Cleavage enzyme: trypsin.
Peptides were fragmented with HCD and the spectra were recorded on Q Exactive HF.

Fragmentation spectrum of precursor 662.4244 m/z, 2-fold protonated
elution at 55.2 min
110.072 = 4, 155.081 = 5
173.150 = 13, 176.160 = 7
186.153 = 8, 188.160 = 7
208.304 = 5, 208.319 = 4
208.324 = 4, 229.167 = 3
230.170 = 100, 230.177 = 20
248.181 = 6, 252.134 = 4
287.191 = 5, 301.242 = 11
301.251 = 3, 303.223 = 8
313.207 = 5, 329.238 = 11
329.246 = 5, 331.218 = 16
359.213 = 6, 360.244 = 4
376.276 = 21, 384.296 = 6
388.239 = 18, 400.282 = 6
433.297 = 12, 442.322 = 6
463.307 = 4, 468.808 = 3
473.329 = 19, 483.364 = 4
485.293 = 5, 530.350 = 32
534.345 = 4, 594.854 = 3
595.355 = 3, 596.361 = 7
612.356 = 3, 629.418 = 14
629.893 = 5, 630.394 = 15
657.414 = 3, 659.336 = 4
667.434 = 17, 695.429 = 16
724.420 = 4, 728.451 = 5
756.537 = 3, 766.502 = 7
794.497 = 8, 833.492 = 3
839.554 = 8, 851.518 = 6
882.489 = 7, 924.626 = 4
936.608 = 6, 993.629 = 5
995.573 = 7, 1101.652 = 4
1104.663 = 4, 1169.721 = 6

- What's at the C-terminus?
  The residue is lysine (K).

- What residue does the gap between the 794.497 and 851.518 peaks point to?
  The two peaks differ by 57.021; this matches glycine (G), residue mass 57.021.

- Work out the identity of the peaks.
  376.276 → y(1) +K[+229.1629]
473.329 → y(2) +P
530.350 → y(3) +G
629.418 → y(4) +V
839.554 → y(6) +PL
936.608 → y(7) +P
468.808 → y(7)++
993.629 → y(8) +G
331.218 → b(1) +[+229.1629]-T
388.239 → b(2) +G
485.293 → b(3) +P
695.429 → b(5) +PL
794.497 → b(6) +V
851.518 → b(7) +G
303.223 → a(1)
360.244 → a(2)
667.434 → a(5)
766.502 → a(6)
252.134 → internal-GPP
230.170 → whole tag

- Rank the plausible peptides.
  * [+229.1629]-TGPPLVGPK[+229.1629] 0.99

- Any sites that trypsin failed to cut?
  It has none.

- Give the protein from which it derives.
  Ribosomal RNA-processing protein 8 (RRP8, O43159), residues 432 to 440.

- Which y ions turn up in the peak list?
  y1, y2, y3, y4, y6, y7 and y8.